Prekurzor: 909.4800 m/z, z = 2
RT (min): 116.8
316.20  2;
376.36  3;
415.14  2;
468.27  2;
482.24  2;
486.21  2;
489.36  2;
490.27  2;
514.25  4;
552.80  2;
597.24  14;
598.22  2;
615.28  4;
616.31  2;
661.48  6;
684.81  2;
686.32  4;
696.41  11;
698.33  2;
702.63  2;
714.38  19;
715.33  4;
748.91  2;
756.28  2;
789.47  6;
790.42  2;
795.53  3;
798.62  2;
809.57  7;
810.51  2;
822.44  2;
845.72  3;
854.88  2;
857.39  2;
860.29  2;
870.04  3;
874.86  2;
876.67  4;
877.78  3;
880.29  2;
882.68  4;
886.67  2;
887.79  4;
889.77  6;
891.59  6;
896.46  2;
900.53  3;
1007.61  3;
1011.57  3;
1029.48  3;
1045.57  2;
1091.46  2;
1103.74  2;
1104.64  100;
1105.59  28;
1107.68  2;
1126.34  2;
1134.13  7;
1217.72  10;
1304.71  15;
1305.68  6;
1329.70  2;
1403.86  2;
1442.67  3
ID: VEADVSLPSMQGDLK[TMT6plex]
Est. probability: 0.99
Precursor error: +0.6 ppm
Intensity explained: 66%
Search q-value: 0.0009
From protein: Protein AHNAK2 (AHNAK2, Q8IVF2)
Species: Homo sapiens
Neutral mass: 1816.945 Da
Order not fixed by the main ion series: V1-E2, A3-D4, S9-M10, G12-D13
Ions assigned: 376.36 -> y1, 489.36 -> y2, 661.48 -> y4, 789.47 -> y5, 1007.61 -> y7, 1104.64 -> y8, 1217.72 -> y9, 1304.71 -> y10, 795.53 -> y13^2, 415.14 -> b4, 514.25 -> b5, 714.38 -> b7, 1029.48 -> b10, 1329.70 -> b13, 1442.67 -> b14, 696.41 -> b7-18, 1011.57 -> b10-18, 486.21 -> a5, 900.53 -> precursor-18^2, 715.33 -> b7+i, 790.42 -> y5+i, 1105.59 -> y8+i, 1305.68 -> y10+i

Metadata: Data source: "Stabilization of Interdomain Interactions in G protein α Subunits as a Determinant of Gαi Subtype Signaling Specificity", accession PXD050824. Origin (species): Homo sapiens. The protease used was trypsin. Precursors were fragmented using CID; instrument: Orbitrap Fusion. Fragments were measured at unit resolution, so match them within 0.5 m/z.